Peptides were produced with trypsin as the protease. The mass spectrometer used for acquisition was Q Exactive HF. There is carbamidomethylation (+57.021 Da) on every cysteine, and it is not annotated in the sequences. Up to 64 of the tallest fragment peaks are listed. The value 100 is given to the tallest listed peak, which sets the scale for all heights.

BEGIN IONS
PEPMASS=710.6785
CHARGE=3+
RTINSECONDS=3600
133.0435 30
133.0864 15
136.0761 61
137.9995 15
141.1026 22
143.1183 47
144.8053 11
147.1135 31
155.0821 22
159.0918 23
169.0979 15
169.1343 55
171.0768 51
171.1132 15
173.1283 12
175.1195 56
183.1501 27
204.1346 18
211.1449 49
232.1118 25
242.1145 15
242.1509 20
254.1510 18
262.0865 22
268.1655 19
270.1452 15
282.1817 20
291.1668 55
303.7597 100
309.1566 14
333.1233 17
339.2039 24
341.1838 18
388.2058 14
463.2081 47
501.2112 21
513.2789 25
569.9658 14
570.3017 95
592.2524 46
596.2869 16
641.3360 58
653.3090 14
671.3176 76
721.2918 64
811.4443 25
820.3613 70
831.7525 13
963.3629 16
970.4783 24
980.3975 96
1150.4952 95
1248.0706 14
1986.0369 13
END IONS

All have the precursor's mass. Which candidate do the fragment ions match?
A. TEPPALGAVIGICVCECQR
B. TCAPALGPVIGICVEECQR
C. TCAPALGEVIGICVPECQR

Answer: B, TCAPALGPVIGICVEECQR. Matched b and y ions: 4 for A, 12 for B and 8 for C.

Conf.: very high
Peak labels:
- y1, 175.12
- y3, 463.21
- y3++, 232.11
- y4, 592.25
- y5, 721.29
- y6, 820.36
- y7, 980.40
- y9, 1150.50
- b2, 262.09
- b3, 333.12
- b5, 501.21
- b7, 671.32
- y7-NH3, 963.36
- b6-H2O, 596.29
- b7-H2O, 653.31
- int ALG, 242.15
- int GPV, 254.15
- int LGP, 268.17
- int PAL, 282.18
- int PALG, 339.20
- immonium C(cam), 133.04